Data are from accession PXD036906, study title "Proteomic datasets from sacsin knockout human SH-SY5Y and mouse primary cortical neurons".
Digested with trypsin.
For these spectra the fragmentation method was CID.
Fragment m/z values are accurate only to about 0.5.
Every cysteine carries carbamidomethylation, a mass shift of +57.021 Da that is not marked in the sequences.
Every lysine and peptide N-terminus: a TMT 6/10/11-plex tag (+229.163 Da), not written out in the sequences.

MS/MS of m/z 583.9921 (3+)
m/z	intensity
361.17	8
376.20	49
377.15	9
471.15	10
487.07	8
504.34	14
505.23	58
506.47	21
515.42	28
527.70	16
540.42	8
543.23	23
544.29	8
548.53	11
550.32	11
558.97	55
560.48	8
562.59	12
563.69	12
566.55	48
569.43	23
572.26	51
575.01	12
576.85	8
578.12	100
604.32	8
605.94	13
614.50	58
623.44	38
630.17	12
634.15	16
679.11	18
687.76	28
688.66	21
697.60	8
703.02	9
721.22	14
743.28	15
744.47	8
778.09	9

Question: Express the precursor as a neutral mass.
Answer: The neutral mass is 1748.954 Da, from (m/z − 1.00728) × 3.

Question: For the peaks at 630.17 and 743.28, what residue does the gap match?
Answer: The residue mass of leucine or isoleucine (L/I) is 113.08, which matches the gap of 113.11.

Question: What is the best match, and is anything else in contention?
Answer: SLLSLGNDSEEK
Match probability: 99%

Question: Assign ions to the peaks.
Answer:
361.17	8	y(4)^2
376.20	49	y(1)
377.15	9	y(1) isotope
471.15	10	none
487.07	8	none
504.34	14	y(7)^2
505.23	58	y(2)
506.47	21	none
515.42	28	none
527.70	16	none
540.42	8	none
543.23	23	b(3)
544.29	8	b(3) isotope
548.53	11	none
550.32	11	none
558.97	55	b(9)^2
560.48	8	y(8)^2
562.59	12	none
563.69	12	none
566.55	48	none
569.43	23	none
572.26	51	none
575.01	12	none
576.85	8	none
578.12	100	p-18^3
604.32	8	y(9)^2
605.94	13	none
614.50	58	b(10)-18^2
623.44	38	b(10)^2
630.17	12	b(4)
634.15	16	y(3)
679.11	18	none
687.76	28	b(11)^2
688.66	21	none
697.60	8	none
703.02	9	none
721.22	14	y(4)
743.28	15	b(5)
744.47	8	b(5) isotope
778.09	9	none

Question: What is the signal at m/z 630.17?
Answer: The peak at m/z 630.17 is the ion b(4), which here means the first 4 residues (SLLS), charge 1+.

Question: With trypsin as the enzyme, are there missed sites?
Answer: Zero.

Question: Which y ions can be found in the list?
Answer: y1, y2, y3, y4, y7, y8 and y9.